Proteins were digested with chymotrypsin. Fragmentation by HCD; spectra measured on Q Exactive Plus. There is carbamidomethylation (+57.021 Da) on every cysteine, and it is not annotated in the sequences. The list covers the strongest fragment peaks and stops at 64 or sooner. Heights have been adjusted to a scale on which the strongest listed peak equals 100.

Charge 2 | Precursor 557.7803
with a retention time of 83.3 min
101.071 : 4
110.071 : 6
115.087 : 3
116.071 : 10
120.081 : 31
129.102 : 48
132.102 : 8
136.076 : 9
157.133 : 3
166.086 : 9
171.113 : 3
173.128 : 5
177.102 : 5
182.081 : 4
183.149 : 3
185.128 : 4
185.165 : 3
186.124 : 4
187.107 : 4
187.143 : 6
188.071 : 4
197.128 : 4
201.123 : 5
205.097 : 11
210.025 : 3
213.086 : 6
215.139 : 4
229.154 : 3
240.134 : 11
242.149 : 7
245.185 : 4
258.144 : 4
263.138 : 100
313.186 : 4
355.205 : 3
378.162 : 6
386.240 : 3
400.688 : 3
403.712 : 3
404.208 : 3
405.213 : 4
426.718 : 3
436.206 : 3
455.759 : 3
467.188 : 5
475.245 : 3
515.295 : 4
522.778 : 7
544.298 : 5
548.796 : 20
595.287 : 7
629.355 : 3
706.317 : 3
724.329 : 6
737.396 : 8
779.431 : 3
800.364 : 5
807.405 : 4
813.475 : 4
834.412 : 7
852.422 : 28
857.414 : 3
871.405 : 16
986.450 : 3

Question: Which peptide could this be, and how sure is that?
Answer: {"KEKFGFDPF": 0.99}

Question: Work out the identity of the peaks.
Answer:
- 120.081: immonium F
- 166.086: y_1
- 177.102: int FG-CO
- 205.097: int FG
- 213.086: int DP
- 240.134: b_2-H2O
- 258.144: b_2
- 263.138: y_2
- 378.162: y_3
- 386.240: b_3
- 405.213: int EKF
- 426.718: b_7^2+
- 467.188: int FGFD
- 475.245: b_8^2+
- 515.295: b_4-H2O
- 737.396: b_6
- 834.412: b_7-H2O
- 852.422: b_7
- 857.414: y_7
- 986.450: y_8

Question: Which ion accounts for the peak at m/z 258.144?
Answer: The ion b_2 accounts for m/z 258.144: the first 2 residues (KE), charge 1+.